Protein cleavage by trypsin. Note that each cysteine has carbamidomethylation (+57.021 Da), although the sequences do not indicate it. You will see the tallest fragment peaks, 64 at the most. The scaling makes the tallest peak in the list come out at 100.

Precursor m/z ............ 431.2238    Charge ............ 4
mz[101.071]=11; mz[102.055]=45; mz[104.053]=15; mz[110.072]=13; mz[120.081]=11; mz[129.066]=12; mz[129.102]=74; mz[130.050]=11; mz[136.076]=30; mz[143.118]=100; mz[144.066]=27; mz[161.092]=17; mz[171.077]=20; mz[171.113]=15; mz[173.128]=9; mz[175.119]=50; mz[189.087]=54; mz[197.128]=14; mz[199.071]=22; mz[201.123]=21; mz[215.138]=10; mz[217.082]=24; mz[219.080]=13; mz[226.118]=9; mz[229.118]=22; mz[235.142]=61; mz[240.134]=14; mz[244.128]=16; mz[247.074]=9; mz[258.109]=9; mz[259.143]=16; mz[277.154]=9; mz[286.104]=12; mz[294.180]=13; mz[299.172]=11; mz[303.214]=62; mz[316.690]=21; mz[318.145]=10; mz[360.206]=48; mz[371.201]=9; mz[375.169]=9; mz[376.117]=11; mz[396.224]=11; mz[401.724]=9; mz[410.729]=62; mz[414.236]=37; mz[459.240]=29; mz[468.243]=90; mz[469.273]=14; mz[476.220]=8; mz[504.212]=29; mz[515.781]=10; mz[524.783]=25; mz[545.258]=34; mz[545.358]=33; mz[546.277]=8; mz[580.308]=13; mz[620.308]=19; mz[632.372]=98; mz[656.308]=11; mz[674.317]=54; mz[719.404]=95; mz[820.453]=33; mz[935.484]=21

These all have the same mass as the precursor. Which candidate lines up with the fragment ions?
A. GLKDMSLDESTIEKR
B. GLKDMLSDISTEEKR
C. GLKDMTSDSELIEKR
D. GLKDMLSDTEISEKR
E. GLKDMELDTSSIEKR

Option E, GLKDMELDTSSIEKR. The counts of b and y ions that match are 4 for A, 4 for B, 4 for C, 6 for D and 14 for E.

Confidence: firm
Peak assignments:
143.118 → a2
632.372 → y5
719.404 → y6
468.243 → y8^2
410.729 → y7^2
303.214 → y2
674.317 → b6
189.087 → internal TS
175.119 → y1
360.206 → y6^2
102.055 → imm. E
414.236 → b4
820.453 → y7
459.240 → y8-H2O^2
504.212 → internal KDME
524.783 → y9^2
217.082 → internal DT
199.071 → internal DT-H2O
229.118 → internal LD
201.123 → internal SI
316.690 → y5^2
935.484 → y8
171.077 → internal TS-H2O
161.092 → internal TS-CO
244.128 → internal KD
104.053 → imm. M
171.113 → b2
219.080 → internal DM-CO
376.117 → internal DME
396.224 → b4-H2O
656.308 → b6-H2O
515.781 → y9-H2O^2
375.169 → internal KDM
173.128 → internal SI-CO
247.074 → internal DM
401.724 → y7-H2O^2